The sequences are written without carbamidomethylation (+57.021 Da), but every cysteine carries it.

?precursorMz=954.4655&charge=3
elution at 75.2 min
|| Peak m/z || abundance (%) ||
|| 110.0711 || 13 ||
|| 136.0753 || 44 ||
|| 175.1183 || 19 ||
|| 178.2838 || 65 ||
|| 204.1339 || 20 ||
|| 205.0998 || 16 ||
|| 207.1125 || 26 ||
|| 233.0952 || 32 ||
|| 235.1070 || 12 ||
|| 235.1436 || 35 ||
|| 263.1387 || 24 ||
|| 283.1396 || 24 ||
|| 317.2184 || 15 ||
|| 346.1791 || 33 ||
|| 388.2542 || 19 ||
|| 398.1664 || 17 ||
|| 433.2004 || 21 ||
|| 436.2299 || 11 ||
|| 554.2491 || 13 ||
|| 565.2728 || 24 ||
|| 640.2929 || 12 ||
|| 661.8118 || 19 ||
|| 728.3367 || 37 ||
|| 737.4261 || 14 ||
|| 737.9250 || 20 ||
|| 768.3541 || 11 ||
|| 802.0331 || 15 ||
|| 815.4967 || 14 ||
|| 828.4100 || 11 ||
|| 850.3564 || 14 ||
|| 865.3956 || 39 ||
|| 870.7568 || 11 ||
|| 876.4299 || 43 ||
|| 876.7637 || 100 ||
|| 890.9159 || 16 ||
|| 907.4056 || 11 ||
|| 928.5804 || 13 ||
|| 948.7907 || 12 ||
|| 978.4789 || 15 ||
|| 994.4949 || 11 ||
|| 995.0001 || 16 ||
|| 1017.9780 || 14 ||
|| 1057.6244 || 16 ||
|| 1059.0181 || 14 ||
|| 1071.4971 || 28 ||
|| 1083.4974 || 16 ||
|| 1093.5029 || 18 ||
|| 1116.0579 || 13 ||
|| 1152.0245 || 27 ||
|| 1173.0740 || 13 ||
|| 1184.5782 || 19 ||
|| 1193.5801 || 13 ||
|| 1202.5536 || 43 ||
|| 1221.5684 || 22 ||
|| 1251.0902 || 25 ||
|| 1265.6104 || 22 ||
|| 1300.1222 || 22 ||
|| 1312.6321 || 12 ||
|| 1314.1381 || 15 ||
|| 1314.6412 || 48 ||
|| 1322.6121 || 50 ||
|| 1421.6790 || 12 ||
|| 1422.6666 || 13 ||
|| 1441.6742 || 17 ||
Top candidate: YAPGQDLELGCHYDNAELTLNVALGK (90%)
Mass error: +1.6 ppm
Share of listed intensity explained: 34%
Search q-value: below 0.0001
Precursor neutral mass: 2860.375 Da
Assigned peaks: 110.0711 is imm(H), 136.0753 is imm(Y), 204.1339 is y2, 207.1125 is a2, 235.1070 is b2, 283.1396 is int PGQ, 317.2184 is y3, 388.2542 is y4, 398.1664 is int PGQD, 640.2929 is int PGQDLE, 815.4967 is y8, 876.4299 is y24(3+), 876.7637 is y24(3+) iso1, 928.5804 is y9, 948.7907 is parent-NH3(3+), 994.4949 is y18(2+), 995.0001 is y18(2+) iso1, 1057.6244 is y10, 1059.0181 is y19(2+), 1173.0740 is y21(2+), 1265.6104 is y23(2+), 1314.1381 is y24(2+)

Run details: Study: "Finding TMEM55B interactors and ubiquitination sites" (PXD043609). Species of origin: Homo sapiens. Proteolysis: trypsin. Acquisition details: instrument Orbitrap Fusion Lumos, fragmentation HCD.